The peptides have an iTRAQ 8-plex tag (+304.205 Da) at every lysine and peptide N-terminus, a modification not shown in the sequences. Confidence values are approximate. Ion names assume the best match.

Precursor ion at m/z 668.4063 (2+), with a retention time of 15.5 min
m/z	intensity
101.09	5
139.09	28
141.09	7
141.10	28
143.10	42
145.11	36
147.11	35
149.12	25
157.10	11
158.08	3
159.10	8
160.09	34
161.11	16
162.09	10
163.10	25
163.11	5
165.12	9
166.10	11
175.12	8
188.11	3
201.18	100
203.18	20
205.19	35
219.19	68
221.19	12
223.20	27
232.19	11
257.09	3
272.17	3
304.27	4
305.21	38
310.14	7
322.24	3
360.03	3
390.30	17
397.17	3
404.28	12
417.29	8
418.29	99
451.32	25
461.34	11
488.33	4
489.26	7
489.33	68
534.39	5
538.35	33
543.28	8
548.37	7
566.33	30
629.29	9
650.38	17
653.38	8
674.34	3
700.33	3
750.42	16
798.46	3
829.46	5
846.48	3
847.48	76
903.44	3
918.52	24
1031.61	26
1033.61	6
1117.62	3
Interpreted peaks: y1 = 451.32, y2 = 538.35, y3 = 653.38, y4 = 750.42, y5 = 847.48, y6 = 918.52, b1 = 418.29, b2 = 489.33, b5 = 798.46, y5-18 = 829.46, a1 = 390.30, a2 = 461.34, int PPD = 310.14, int PPDS = 397.17, cleaved tag = 305.21
Candidates, best first:
- LAPPDSK: 99%
Matched intensity: 35%
Backbone bonds with an ion: 6 of 6
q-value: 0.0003
Source protein: RNA binding motif protein 45 (A0A3Q1GE77)
Protein positions: 381-387
Organism: Acanthochromis polyacanthus
Measured neutral mass: 1334.798 Da
Stretches of unproven order: none

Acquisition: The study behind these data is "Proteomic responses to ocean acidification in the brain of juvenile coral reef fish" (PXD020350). Taxon: Acanthochromis polyacanthus. Recorded for this sample: material: whole brain; time: juvenile, 5 weeks old; extract: protein, tryptic peptides, SCX fractionated; mixed channels: control and elevated CO2 (short-term, long-term, inter-generational) for sensitive and tolerant parental phenotypes. Protease used: trypsin. Spectra were acquired on Q Exactive HF.